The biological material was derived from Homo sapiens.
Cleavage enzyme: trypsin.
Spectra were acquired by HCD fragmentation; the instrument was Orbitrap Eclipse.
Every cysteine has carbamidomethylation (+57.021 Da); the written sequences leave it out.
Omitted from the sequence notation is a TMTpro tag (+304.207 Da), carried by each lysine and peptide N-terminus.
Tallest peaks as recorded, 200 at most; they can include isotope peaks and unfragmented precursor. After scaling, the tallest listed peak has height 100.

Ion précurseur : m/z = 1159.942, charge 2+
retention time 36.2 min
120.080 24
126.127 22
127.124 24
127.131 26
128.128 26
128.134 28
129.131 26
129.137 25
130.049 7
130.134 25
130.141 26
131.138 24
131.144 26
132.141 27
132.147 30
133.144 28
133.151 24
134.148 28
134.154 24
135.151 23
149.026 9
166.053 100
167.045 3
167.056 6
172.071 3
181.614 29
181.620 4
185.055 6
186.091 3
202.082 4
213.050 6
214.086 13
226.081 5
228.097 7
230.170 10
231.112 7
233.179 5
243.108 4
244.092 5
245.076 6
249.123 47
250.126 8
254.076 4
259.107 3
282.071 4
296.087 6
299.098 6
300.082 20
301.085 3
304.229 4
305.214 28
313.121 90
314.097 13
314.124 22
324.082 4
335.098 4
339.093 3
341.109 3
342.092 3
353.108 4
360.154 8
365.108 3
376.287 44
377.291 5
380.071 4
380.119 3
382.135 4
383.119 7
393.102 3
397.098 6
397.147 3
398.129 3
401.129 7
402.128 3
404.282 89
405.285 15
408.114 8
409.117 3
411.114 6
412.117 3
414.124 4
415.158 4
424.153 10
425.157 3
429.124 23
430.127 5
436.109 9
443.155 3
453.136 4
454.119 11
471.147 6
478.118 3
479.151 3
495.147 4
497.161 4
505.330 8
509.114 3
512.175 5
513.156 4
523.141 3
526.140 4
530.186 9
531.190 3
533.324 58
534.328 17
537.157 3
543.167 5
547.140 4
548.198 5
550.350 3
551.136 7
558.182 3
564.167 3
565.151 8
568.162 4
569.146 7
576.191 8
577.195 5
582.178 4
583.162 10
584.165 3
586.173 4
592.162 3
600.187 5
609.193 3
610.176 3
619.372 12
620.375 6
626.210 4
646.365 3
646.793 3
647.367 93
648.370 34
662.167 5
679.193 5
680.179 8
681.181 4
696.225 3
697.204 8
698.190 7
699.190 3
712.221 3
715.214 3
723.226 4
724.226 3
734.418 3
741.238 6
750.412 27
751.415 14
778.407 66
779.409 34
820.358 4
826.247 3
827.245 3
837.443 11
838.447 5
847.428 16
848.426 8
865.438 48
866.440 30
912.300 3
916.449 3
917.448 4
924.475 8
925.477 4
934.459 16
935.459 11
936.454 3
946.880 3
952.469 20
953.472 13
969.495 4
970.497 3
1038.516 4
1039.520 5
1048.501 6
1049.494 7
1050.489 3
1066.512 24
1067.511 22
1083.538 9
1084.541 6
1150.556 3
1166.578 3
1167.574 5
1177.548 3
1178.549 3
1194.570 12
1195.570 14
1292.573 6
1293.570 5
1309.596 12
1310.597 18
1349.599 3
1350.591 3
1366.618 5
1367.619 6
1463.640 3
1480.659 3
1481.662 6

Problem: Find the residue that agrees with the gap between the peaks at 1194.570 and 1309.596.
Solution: Between the peaks lies a gap of 115.026, matching aspartate (D), for which the residue mass is 115.027.

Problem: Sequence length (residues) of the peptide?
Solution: Residues: 17.

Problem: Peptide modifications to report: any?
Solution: Yes: phosphorylation on S13 and oxidation on M17.

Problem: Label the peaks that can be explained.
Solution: 166.05 [y1], 647.37 [b3], 313.12 [y2], 404.28 [b1], 778.41 [b4], 533.32 [b2], 865.44 [b5], 249.12 [y2-CH4SO], 376.29 [a1], 779.41 [b4 isotope], 648.37 [b3 isotope], 866.44 [b5 isotope], 132.15 [reporter ion], 305.21 [intact tag], 128.13 [reporter ion], 134.15 [reporter ion], 133.14 [reporter ion], 750.41 [a4], 132.14 [reporter ion], 127.13 [reporter ion], 131.14 [reporter ion], 130.14 [reporter ion], 128.13 [reporter ion], 129.13 [reporter ion], 130.13 [reporter ion], 129.14 [reporter ion], 120.08 [Imm-F], 1066.51 [b7], 131.14 [reporter ion], 134.15 [reporter ion], 127.12 [reporter ion], 133.15 [reporter ion], 135.15 [reporter ion], 126.13 [reporter ion], 1067.51 [b7 isotope], 314.12 [y2 isotope], 952.47 [b6], 1310.60 [b9 isotope], 534.33 [b2 isotope], 934.46 [b6-H2O], 847.43 [b5-H2O], 405.29 [b1 isotope], 1195.57 [b8 isotope], 751.42 [a4 isotope], 953.47 [b6 isotope], 619.37 [a3], 1194.57 [b8], 1309.60 [b9], 935.46 [b6-H2O isotope], 837.44 [a5], 424.15 [y3-H2O], 848.43 [b5-H2O isotope], 924.48 [a6], 505.33 [a2], 250.13 [y2-CH4SO isotope], 1049.49 [b7-NH3], 167.06 [y1 isotope], 741.24 [y6-H3PO4], 1292.57 [b9-NH3], 245.08 [internal-DE], 1048.50 [b7-H2O], 620.38 [a3 isotope], 1367.62 [b10 isotope], 1293.57 [b9-NH3 isotope], 838.45 [a5 isotope], 377.29 [a1 isotope], 244.09 [internal-EN], 226.08 [internal-EN-H2O], 1366.62 [b10], 1039.52 [a7 isotope], 1167.57 [a8 isotope], 243.11 [internal-NQ], 202.08 [internal-SN], 1038.52 [a7], 925.48 [a6 isotope], 626.21 [y5-H3PO4], 415.16 [internal-NQDG], 1178.55 [b8-NH3 isotope], 1166.58 [a8], 1050.49 [b7-NH3 isotope], 425.16 [y3-H2O isotope], 1480.66 [b11], 1349.60 [b10-NH3], 1177.55 [b8-NH3], 1350.59 [b10-NH3 isotope], 402.13 [internal-DGND], 172.07 [internal-GN], 912.30 [y8-H3PO4], 1463.64 [b11-NH3]

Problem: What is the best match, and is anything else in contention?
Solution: {"VENMSSNQDGNDS[Phospho]DEFM[Oxidation]": "99%"}